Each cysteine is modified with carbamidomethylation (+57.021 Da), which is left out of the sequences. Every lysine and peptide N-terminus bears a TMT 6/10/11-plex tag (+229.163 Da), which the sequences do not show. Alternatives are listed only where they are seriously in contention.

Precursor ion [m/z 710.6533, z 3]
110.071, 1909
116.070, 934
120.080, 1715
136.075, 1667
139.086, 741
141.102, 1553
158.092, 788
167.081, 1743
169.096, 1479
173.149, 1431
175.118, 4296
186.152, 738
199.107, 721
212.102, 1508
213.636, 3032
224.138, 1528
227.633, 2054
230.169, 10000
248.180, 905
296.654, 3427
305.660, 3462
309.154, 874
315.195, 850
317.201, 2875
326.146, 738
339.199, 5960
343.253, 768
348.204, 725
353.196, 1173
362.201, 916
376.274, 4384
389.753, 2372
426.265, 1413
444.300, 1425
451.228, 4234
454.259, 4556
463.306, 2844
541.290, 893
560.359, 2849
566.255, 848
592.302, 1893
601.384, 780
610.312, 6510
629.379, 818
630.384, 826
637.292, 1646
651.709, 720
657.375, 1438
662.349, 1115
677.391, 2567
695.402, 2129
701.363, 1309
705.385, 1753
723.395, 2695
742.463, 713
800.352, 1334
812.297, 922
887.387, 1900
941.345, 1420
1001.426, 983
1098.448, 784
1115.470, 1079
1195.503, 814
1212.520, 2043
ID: SHSS(ph)LPPNNSYADFER (confidence 98%)
Modifications: phosphorylation on S4
Elemental formula: C86[13C]4H134N24[15N]O33P
Monoisotopic mass: 2128.9418 Da
Precursor mass error: -1.8 ppm
Matched intensity: 52%
Cleavages seen: 12 of 15
Taxon: Homo sapiens
Neutral mass: 2128.938 Da
Stretches of unproven order: S4-P6, F14-E15
Assigned peaks: 175.12 -> y1, 451.23 -> y3, 566.26 -> y4, 637.29 -> y5, 800.35 -> y6, 887.39 -> y7, 1001.43 -> y8, 1115.47 -> y9, 1212.52 -> y10, 317.20 -> b1, 454.26 -> b2, 227.63 -> b2^2, 541.29 -> b3, 158.09 -> y1-NH3, 1098.45 -> y9-NH3, 1195.50 -> y10-NH3, 610.31 -> b4-H3PO4, 305.66 -> b4-H3PO4^2, 723.40 -> b5-H3PO4, 362.20 -> b5-H3PO4^2, 426.27 -> a2, 212.10 -> internal-PN, 309.15 -> internal-PPN, 326.15 -> internal-PNN, 110.07 -> imm(H), 120.08 -> imm(F), 136.08 -> imm(Y), 230.17 -> tag ion

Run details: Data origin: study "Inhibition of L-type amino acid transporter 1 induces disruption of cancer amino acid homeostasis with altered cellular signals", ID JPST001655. The sample comes from Homo sapiens. Sample details: material: biliary tract cancer cells; strain: KKU-100; time: 15 min; extract: Fe(III)-IMAC phosphopeptide enrichment. Digestion: trypsin. Note that the instrument was Q Exactive.